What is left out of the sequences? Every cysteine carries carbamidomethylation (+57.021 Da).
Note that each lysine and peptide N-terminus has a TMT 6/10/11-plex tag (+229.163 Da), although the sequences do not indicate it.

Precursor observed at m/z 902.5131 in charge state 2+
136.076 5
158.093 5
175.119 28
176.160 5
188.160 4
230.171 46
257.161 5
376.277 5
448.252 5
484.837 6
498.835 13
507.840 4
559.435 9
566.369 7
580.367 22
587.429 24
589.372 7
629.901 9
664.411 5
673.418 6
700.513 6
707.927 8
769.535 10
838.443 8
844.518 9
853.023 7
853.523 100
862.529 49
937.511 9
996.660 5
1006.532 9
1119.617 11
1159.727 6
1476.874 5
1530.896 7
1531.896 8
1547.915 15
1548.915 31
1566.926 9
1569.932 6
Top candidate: KLS(+79.97)VGAYVSSVR
Chance of being right: 99%
Calculated mass: 1803.0061 Da
Precursor error: +3.1 ppm
Matched intensity: 63%
Bond coverage: 6 of 11
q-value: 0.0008
Source protein: SEC23-interacting protein (Sec23ip, Q6NZC7)
Residues: 746-757
Protein's organism: Mus musculus
Observed mass: 1803.012 Da
Interpreted peaks:
- Y immonium, 136.076
- y1-NH3, 158.093
- y1, 175.119
- cleaved tag, 230.171
- y2-NH3, 257.161
- y4, 448.252
- b6-H3PO4(2+), 498.835
- a1, 559.435
- b7-H3PO4(2+), 580.367
- b1, 587.429
- b8-H3PO4(2+), 629.901
- b9-H3PO4(2+), 673.418
- b2, 700.513
- b3-H3PO4, 769.535
- y8, 838.443
- parent-H3PO4(2+), 853.523
- y9, 937.511
- b6-H3PO4, 996.660
- y10-H3PO4, 1006.532
- y11-H3PO4, 1119.617
- b7-H3PO4, 1159.727

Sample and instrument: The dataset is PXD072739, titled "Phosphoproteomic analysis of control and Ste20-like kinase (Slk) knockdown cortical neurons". Organism: Mus musculus. Experimental condition: material: cultured cortical neurons; time: 14-15 days in vitro; medium: Basal Medium Eagle with B-27, FBS, glucose, L-glutamine; extract: phosphopeptide enrichment; mixed conditions: control vector (channels 126-128C) and Slk knockdown shRNA (channels 129N-131). The digesting enzyme was trypsin. Acquisition: HCD on Q Exactive.